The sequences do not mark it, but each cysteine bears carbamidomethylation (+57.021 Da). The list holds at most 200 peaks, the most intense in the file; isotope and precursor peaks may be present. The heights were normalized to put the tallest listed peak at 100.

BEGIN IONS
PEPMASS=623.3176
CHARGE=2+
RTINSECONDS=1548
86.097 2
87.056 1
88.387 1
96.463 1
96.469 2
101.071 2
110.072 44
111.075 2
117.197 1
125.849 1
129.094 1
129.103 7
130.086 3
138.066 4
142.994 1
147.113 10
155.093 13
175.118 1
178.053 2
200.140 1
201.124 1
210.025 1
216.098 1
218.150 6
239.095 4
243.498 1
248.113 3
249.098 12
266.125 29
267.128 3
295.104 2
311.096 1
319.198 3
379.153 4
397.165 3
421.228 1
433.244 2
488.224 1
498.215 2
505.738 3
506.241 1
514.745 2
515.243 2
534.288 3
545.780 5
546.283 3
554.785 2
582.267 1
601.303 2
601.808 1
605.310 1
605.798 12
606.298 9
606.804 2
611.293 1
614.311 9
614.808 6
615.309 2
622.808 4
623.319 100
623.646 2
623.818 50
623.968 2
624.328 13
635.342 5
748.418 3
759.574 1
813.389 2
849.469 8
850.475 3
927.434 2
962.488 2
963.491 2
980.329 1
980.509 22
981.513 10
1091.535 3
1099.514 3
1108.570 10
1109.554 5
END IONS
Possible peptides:
#1 HQMTLTTNTAK: high, 99%
Chemical formula: C51H88N16O18S
Theoretical neutral mass: 1244.6183 Da
Cleavages seen: 10 of 10
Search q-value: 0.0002
From protein: Integrin beta (WBGene00114984, A0A8R1YL42)
Protein positions: 231-241
Observed mass: 1244.621 Da
Order taken from the database: none
Identified fragments: 86.10 (Imm-L/I) | 87.06 (Imm-N) | 101.07 (Imm-Q) | 110.07 (Imm-H) | 111.08 (Imm-H isotope) | 129.10 (y1-H2O+) | 130.09 (y1-NH3+) | 147.11 (y1+) | 200.14 (y2-H2O+) | 201.12 (y2-NH3+) | 216.10 (int. TN) | 218.15 (y2+) | 248.11 (b2-H2O+) | 249.10 (b2-NH3+) | 266.13 (b2+) | 267.13 (b2+ isotope) | 319.20 (y3+) | 379.15 (b3-H2O+) | 397.17 (b3+) | 433.24 (y4+) | 498.22 (b4+) | 505.74 (b9-H2O++) | 506.24 (b9-H2O++ isotope) | 514.75 (b9++) | 515.24 (b9++ isotope) | 534.29 (y5+) | 545.78 (y10-H2O++) | 546.28 (y10-H2O++ isotope) | 554.79 (y10++) | 611.29 (b5+) | 614.31 (precursor-H2O++) | 614.81 (precursor-H2O++ isotope) | 615.31 (precursor-H2O++ 2nd isotope) | 623.32 (precursor++) | 623.82 (precursor++ isotope) | 635.34 (y6+) | 748.42 (y7+) | 813.39 (b7+) | 849.47 (y8+) | 850.48 (y8+ isotope) | 927.43 (b8+) | 962.49 (y9-H2O+) | 963.49 (y9-H2O+ isotope) | 980.51 (y9+) | 981.51 (y9+ isotope) | 1091.54 (y10-NH3+) | 1099.51 (b10+) | 1108.57 (y10+)

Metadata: The study covers Caenorhabditis briggsae and Pristionchus pacificus. Recorded for this sample: material: whole animals (gravid adults); genotype: wild type; treatment: IgG control (rabbit IgG); time: adult; extract: immunoprecipitation. Digestion of the proteins employed trypsin. Mass spectrometer Q Exactive Plus, fragmentation HCD.